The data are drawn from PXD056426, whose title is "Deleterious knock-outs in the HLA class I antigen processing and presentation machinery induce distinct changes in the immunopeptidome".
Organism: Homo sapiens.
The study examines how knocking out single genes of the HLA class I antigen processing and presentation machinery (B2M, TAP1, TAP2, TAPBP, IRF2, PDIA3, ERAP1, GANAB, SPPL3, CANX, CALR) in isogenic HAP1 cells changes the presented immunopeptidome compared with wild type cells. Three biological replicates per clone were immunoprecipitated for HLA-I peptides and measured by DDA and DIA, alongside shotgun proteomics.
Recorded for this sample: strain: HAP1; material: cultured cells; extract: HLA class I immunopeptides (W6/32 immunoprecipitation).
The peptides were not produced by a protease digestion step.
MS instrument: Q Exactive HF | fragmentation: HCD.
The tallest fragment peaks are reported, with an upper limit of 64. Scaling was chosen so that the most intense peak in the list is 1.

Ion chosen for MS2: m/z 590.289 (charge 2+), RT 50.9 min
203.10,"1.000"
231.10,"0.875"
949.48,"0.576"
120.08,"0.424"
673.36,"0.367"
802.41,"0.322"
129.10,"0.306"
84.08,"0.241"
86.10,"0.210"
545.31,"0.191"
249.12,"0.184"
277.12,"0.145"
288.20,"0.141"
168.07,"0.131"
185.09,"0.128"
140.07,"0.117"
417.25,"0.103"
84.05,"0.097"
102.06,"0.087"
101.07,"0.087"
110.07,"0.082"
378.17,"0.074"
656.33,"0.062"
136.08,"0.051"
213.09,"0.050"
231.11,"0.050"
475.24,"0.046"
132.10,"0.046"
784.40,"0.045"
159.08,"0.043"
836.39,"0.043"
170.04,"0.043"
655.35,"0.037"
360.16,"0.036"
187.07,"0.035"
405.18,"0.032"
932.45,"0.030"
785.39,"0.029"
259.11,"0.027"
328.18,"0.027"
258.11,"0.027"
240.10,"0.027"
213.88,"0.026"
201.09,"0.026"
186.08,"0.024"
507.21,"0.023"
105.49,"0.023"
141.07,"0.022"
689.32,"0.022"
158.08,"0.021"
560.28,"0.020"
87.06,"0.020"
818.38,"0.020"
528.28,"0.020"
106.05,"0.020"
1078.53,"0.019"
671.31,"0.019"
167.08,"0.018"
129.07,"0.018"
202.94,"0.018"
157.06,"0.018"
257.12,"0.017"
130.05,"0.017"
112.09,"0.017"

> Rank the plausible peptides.
* TEFEQQERL 0.99

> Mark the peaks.
84.05 [imm(E-H2O)] | 86.10 [imm(L/I)] | 101.07 [imm(Q)] | 102.06 [imm(E)] | 112.09 [imm(R-NH3)] | 120.08 [imm(F)] | 132.10 [y1] | 203.10 [a2] | 213.09 [b2-H2O] | 231.10 [b2] | 240.10 [int EQ-H2O] | 249.12 [int EF-CO] | 257.12 [int QQ] | 258.11 [int EQ] | 259.11 [int EF-H2O] | 277.12 [int EF] | 288.20 [y2] | 328.18 [y5-H2O 2+] | 360.16 [b3-H2O] | 378.17 [b3] | 405.18 [int FEQ] | 417.25 [y3] | 475.24 [y7 2+] | 507.21 [b4] | 528.28 [y4-NH3] | 545.31 [y4] | 655.35 [y5-H2O] | 656.33 [y5-NH3] | 673.36 [y5] | 784.40 [y6-H2O] | 785.39 [y6-NH3] | 802.41 [y6] | 932.45 [y7-NH3] | 949.48 [y7] | 1078.53 [y8]

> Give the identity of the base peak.
That peak, m/z 203.10, is a2: the first 2 residues (TE), charge 1+, minus CO.

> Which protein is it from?
Protein Spindly (SPDL1, Q96EA4), residues 311 to 319.

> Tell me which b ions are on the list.
b2, b3 and b4.

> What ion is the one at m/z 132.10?
Peak m/z 132.10 -> y1: the last residue (L), charge 1+.